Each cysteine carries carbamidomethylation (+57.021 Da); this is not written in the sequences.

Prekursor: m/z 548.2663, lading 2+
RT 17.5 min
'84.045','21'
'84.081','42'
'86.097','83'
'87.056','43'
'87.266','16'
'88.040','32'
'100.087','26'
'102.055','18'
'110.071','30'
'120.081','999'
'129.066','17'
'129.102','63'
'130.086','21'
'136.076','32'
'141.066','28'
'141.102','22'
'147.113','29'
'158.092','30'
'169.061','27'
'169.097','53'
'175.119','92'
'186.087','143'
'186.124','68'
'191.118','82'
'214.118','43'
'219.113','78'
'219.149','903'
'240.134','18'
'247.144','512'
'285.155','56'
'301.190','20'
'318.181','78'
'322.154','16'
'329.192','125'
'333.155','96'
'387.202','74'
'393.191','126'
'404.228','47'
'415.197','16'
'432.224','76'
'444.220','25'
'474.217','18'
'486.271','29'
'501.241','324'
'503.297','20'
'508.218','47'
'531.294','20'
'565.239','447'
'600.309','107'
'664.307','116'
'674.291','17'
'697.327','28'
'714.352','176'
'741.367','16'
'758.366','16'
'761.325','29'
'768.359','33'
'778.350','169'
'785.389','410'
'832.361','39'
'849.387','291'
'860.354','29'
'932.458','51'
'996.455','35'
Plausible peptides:
1. VFANVGDAM[+15.9949]R (very high, 99%)
Formula: C46H74N14O15S
Theoretical neutral mass: 1094.5179 Da
Observed mass: 1094.518 Da
Order not fixed by the main ion series: none
Peak annotations: 87.056 -> imm(N), 88.040 -> imm(D), 120.081 -> imm(F), 158.092 -> y1-NH3, 175.119 -> y1, 186.087 -> int. AN, 186.124 -> int. NV-CO, 191.118 -> int. FA-CO, 214.118 -> int. NV, 219.113 -> int. FA, 219.149 -> a2, 247.144 -> b2, 285.155 -> int. ANV, 318.181 -> b3, 322.154 -> y2, 329.192 -> y3-CH4SO, 333.155 -> int. FAN, 393.191 -> y3, 404.228 -> a4, 415.197 -> b4-NH3, 432.224 -> b4, 444.220 -> y4-CH4SO, 501.241 -> y5-CH4SO, 503.297 -> a5, 508.218 -> y4, 531.294 -> b5, 565.239 -> y5, 600.309 -> y6-CH4SO, 664.307 -> y6, 714.352 -> y7-CH4SO, 761.325 -> y7-NH3, 778.350 -> y7, 785.389 -> y8-CH4SO, 832.361 -> y8-NH3, 849.387 -> y8, 932.458 -> y9-CH4SO, 996.455 -> y9

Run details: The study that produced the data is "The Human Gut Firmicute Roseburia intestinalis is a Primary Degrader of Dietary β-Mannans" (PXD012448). The sample analysed here came from Roseburia intestinalis L1-82. Conditions of this sample: strain: L1-82; genome: PRJNA30005; medium: YCFA with 0.5% glucose; time: mid-exponential phase. The digestion used trypsin. Spectra were acquired by HCD fragmentation; the instrument was Q Exactive.